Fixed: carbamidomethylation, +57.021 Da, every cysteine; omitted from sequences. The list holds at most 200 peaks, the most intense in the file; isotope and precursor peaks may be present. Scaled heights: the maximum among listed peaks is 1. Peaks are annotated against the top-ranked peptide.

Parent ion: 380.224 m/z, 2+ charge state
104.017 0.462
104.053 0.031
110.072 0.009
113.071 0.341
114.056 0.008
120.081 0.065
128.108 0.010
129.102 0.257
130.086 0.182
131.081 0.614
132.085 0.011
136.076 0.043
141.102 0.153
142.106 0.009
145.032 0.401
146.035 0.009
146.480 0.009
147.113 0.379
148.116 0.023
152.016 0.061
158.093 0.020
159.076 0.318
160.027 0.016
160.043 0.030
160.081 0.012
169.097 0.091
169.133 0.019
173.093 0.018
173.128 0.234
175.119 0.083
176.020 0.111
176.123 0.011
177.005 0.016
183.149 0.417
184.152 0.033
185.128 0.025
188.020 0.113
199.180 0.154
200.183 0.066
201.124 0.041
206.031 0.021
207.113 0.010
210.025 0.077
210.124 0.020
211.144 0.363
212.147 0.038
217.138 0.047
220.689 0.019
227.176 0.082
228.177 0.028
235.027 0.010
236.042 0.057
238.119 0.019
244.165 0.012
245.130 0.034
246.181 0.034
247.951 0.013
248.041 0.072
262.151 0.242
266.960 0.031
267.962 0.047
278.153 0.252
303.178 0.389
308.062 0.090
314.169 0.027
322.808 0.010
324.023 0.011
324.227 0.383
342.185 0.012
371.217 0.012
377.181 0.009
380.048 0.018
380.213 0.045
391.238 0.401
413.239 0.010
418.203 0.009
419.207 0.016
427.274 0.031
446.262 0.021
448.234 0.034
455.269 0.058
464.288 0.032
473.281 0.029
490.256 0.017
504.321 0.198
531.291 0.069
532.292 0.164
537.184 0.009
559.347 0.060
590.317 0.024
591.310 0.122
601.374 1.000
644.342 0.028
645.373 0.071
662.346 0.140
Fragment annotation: y1 +K (147.113); y2 +M (278.153); y3 +L (391.238); y4 +I (504.321); y5 +P (601.374); b2 +GT (159.076); y1-H2O (129.102); y1-NH3 (130.086); b3-H2O (238.119); b5-H2O (464.288); a2 (131.081); p-H2O++ (371.217); int(PIL) (324.227); int(PILM) (455.269); imm. M (104.053); a2 13C (132.085); y1 13C (148.116); b2 13C (160.081)
Possible sequences: {"GTPILMK": "95%"}
Mods: none
Molecular formula: C34H62N8O9S
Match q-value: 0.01
Neutral mass: 758.433 Da

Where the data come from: Digestion protease: trypsin. Spectra from Orbitrap Fusion. The software merged each recognised isotope cluster into one peak at charge 1.